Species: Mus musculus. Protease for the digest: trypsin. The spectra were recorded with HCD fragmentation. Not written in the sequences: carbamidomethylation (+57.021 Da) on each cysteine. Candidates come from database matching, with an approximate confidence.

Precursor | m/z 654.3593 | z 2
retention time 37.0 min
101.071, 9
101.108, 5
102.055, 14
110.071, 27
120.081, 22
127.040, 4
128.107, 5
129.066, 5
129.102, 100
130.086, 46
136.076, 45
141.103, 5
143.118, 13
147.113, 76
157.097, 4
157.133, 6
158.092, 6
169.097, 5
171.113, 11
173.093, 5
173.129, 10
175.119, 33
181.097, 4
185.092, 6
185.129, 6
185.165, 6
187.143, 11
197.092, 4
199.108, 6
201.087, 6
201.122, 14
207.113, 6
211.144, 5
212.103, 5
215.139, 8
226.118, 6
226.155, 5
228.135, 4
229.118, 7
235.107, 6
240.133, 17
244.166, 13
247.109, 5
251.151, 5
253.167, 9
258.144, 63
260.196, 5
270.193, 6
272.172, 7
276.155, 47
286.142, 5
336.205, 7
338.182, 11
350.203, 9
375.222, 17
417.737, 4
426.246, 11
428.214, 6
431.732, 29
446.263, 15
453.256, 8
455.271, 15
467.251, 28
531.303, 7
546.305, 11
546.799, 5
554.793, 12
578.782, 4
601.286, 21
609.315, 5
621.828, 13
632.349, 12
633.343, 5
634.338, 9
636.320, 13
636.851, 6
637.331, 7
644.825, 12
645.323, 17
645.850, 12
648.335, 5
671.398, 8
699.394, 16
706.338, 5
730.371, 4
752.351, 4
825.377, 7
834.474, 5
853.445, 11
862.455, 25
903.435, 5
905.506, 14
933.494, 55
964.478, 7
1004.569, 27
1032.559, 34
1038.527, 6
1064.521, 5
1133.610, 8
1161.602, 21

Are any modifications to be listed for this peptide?
The answer is no.

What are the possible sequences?
LRGQPFYAVEK (99%)

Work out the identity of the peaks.
mz,ion
147.11,y_1
276.16,y_2
375.22,y_3
446.26,y_4
853.45,y_7
1038.53,y_9
270.19,b_2
455.27,b_4
699.39,b_6
350.20,b_6^2
862.46,b_7
431.73,b_7^2
933.49,b_8
467.25,b_8^2
1032.56,b_9
1161.60,b_10
129.10,y_1-H2O
130.09,y_1-NH3
258.14,y_2-H2O
964.48,y_8-NH3
253.17,b_2-NH3
671.40,a_6
1004.57,a_9
1133.61,a_10
645.85,precursor-NH3^2
143.12,int AV-CO
171.11,int AV
201.12,int VE-CO
207.11,int YA-CO
226.12,int QP
229.12,int VE
235.11,int YA
101.07,imm(Q)
101.11,imm(K)
102.06,imm(E)
120.08,imm(F)
136.08,imm(Y)

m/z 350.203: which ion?
The signal at m/z 350.203 corresponds to b_6^2, namely the first 6 residues (LRGQPF), charge 2+.

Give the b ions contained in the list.
b2, b4, b6, b7, b8, b9 and b10.